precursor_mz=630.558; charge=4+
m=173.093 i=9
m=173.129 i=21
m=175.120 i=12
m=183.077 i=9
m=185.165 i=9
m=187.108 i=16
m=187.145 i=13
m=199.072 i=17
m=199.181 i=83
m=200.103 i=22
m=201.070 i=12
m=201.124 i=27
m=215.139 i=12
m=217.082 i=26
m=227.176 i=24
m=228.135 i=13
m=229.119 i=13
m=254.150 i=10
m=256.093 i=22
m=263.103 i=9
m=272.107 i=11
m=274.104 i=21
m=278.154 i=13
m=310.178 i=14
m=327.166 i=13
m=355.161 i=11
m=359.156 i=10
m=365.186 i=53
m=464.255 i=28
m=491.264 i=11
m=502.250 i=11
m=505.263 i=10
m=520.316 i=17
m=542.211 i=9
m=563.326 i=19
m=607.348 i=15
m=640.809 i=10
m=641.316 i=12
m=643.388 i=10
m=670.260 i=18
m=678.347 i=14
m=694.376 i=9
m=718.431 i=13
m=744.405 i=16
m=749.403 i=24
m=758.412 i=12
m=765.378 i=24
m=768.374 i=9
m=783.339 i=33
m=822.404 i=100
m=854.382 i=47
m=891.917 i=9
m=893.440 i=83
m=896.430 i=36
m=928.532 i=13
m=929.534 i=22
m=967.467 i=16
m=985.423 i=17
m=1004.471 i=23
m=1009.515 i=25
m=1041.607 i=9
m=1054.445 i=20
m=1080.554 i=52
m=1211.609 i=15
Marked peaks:
  173.129 internal IS-CO
  187.108 internal VS
  199.072 internal SE-H2O
  199.181 a2
  200.103 internal AQ
  201.124 internal IS
  217.082 internal SE
  227.176 b2
  256.093 internal SGE-H2O
  274.104 internal SGE
  278.154 y2
  359.156 internal GSDV
  365.186 y3
  464.255 y4
  502.250 y10-H2O++
  505.263 b10++
  563.326 y5
  640.809 b13-H2O++
  641.316 b13-H2O++ M+1
  678.347 y6
  765.378 y7
  768.374 b7
  822.404 y8
  893.440 y9
  896.430 b9
  1004.471 y10-NH3
  1009.515 b10
  1080.554 b11
What it could be: {"LISGEHMGALAMSEAQAGSDVVSMK": "firm"}
Formula: C104H175N29O37S3 | Calculated mass: 2518.1866 Da | Explained intensity: 61% | Cleavages seen: 13 of 24 | Neutral mass: 2518.203 Da

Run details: Proteins were cut into peptides with trypsin. The fragmentation method was HCD.